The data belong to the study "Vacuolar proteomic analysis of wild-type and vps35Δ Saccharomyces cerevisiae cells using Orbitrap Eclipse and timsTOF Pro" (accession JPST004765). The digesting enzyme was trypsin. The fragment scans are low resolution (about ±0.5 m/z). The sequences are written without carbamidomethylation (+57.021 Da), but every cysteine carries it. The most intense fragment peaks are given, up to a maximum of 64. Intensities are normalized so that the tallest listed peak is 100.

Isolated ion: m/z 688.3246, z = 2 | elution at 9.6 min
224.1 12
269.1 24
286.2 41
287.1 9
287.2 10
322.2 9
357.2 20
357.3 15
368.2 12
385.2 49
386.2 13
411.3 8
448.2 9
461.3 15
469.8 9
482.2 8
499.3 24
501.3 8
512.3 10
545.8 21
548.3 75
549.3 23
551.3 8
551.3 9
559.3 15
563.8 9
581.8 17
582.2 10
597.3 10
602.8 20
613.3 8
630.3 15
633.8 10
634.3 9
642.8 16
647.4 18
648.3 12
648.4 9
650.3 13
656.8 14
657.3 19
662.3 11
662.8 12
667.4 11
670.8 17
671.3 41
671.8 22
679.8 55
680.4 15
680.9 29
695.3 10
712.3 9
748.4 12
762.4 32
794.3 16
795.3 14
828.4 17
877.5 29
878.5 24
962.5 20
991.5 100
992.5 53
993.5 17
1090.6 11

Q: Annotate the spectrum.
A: 461.3 y4, 548.3 y5 +S, 647.4 y6 +V, 762.4 y7 +D, 877.5 y8 +D, 991.5 y9 +N, 1090.6 y10 +V, 545.8 y10^2+, 602.8 y11^2+ +N, 286.2 b3 +GNN, 385.2 b4 +V, 499.3 b5 +N, 828.4 b8 +DDV, 269.1 b3-NH3, 368.2 b4-NH3, 482.2 b5-NH3, 597.3 b6-NH3, 712.3 b7-NH3, 357.2 a4 or y3-NH3, 386.2 b4 iso1, 549.3 y5 iso1, 992.5 y9 iso1

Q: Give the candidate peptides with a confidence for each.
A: GNNVNDDVSSNLK (confident, 99%)